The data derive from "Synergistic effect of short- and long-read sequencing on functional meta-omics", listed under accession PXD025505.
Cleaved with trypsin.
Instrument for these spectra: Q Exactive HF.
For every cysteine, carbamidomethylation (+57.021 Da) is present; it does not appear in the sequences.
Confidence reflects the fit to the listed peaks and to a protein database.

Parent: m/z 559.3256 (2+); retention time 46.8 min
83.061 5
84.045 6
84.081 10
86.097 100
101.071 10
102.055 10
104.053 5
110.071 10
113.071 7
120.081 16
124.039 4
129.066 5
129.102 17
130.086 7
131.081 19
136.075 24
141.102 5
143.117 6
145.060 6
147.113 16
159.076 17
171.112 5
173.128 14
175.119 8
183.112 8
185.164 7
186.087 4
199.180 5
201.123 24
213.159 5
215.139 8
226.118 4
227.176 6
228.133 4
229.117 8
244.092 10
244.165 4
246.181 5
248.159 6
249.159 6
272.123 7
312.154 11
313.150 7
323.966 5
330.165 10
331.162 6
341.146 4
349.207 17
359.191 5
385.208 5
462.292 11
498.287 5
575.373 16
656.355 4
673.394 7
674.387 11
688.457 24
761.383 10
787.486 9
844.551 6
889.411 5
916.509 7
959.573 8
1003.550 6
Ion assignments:
147.113 y1 +K
248.159 y2 +T
349.207 y3 +T
462.292 y4 +I
575.373 y5 +I
688.457 y6 +I
844.551 y8 +GV
959.573 y9 +N(+0.98)
159.076 b2 +AS
656.355 b7
129.102 y1-18
130.086 y1-17
131.081 a2
272.123 internal N(+0.98)GV
385.208 internal N(+0.98)GVI
84.081 immonium K-17
86.097 immonium L/I
First choice: ASN(+0.98)GVIIITTK (confidence 0.85); or ASN(+0.98)GVILITTK (confidence 0.15)
Modified residues: deamidation on N3; Monoisotopic mass: 1116.6390 Da; Cleavages seen: 8 of 10; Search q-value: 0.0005; Neutral mass: 1116.637 Da; Residues the ladder does not order: A1-S2, G4-V5